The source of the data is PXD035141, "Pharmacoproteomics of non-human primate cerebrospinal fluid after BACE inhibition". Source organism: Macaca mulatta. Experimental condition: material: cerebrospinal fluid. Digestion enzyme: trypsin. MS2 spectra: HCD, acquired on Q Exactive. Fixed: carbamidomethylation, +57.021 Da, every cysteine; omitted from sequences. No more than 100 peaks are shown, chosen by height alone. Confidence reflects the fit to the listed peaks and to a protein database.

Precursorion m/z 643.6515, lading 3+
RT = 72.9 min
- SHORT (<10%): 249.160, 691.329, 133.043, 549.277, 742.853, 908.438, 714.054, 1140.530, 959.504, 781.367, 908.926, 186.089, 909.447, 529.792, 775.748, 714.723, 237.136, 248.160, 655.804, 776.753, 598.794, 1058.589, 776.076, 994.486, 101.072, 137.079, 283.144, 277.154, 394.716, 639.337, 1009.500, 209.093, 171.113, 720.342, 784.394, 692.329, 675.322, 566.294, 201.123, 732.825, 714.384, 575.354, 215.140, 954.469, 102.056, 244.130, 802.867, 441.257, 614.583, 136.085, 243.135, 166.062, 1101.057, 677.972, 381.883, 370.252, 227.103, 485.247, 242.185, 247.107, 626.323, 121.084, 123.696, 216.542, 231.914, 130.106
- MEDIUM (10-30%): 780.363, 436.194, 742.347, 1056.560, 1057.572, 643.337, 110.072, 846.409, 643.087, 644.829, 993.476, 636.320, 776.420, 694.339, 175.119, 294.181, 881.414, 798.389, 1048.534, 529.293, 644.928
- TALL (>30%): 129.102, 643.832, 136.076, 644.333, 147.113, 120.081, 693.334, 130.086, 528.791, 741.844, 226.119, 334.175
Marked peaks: 102.06 imm. E; 129.10 y1-H2O; 130.09 y1-NH3; 130.11 y1-H2O iso1; 133.04 imm. C(cam); 136.08 imm. Y; 137.08 imm. Y iso1; 147.11 y1; 171.11 b2; 334.18 b3; 655.80 y12^2+; 691.33 y13^2+; 741.84 y14^2+; 742.35 y14^2+ iso1; 742.85 y14^2+ iso2; 798.39 y15^2+; 908.44 y17^2+; 1009.50 y9
Hits:
1. LGYITADGETSGSITCRK | high
Elemental formula: C80H133N23O30S
Error: +0.9 ppm
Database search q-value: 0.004
Stretches of unproven order: D7-E9, T10-R17